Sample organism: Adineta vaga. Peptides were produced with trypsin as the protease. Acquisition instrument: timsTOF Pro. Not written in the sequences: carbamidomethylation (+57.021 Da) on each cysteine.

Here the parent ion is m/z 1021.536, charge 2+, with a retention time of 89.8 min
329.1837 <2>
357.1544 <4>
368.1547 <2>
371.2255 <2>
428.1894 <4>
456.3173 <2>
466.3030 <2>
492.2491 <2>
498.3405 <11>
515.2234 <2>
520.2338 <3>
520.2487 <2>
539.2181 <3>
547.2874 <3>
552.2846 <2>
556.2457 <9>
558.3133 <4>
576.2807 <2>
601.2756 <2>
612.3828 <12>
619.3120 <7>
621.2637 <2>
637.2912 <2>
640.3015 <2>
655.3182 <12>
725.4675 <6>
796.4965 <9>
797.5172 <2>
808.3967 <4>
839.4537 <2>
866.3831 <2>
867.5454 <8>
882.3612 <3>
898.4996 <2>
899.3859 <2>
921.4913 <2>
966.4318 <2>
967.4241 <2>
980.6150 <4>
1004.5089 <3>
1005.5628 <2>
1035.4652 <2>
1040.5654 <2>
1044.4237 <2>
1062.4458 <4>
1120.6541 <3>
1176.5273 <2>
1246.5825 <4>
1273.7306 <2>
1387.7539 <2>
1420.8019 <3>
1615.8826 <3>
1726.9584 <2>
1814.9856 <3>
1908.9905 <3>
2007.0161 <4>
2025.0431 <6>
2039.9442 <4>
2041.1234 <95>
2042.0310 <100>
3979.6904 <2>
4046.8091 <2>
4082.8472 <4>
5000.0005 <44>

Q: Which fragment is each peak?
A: 498.3405 (y4+), 612.3828 (y5+ +N), 725.4675 (y6+ +L), 796.4965 (y7+ +A), 867.5454 (y8+ +A), 980.6150 (y9+ +L), 1387.7539 (y12+ +DEY), 357.1544 (b3+ +NNQ), 428.1894 (b4+ +A), 556.2457 (b5+ +Q), 655.3182 (b6+ +V), 899.3859 (b8+ +DE), 1062.4458 (b9+ +Y), 1246.5825 (b11+ +LA), 898.4996 (y16-H2O++), 539.2181 (b5-NH3+), 882.3612 (b8-NH3+), 1044.4237 (b9-H2O+)

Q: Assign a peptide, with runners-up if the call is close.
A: NNQAQVDEYLAALNPLLR (confidence 0.99)

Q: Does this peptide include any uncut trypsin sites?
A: No site was missed.

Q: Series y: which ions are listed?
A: y4, y5, y6, y7, y8, y9 and y12.

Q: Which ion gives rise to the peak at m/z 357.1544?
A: m/z 357.1544, ion b3+, the first 3 residues (NNQ), charge 1+.

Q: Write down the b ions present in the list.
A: b3, b4, b5, b6, b8, b9 and b11.